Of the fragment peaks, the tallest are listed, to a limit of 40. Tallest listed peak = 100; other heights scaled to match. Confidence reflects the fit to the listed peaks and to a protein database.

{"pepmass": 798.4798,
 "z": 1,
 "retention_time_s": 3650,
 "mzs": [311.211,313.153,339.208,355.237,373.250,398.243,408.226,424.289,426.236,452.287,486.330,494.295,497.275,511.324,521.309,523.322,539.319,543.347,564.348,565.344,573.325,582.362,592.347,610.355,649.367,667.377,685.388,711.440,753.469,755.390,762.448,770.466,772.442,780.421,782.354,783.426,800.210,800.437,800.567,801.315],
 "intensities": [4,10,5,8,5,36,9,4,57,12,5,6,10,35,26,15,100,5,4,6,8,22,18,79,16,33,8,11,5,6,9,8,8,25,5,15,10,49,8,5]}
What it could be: {"SPAGLLAGL": "fair", "PSAIGIAGL": "speculative", "SGPALLAGL": "speculative"}
The fragments do not clearly separate these candidates.
Matched peaks (best match):
  373.250 y4
  486.330 y5
  543.347 y6
  711.440 y8
  313.153 b4
  426.236 b5
  539.319 b6
  610.355 b7
  667.377 b8
  355.237 y4-H2O
  408.226 b5-H2O
  521.309 b6-H2O
  592.347 b7-H2O
  649.367 b8-H2O
  398.243 a5
  511.324 a6
  582.362 a7
  339.208 internal PAGL
  452.287 internal PAGLL
  523.322 internal PAGLLA

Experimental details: Taxon: Homo sapiens. Sample details: material: pancreatic islets; clinical group: non-diabetic donor; treatment: none (untreated); extract: HLA class I-bound peptides (W6/32 immunoprecipitation). The peptides were not produced by a protease digestion step. Data acquired on timsTOF SCP.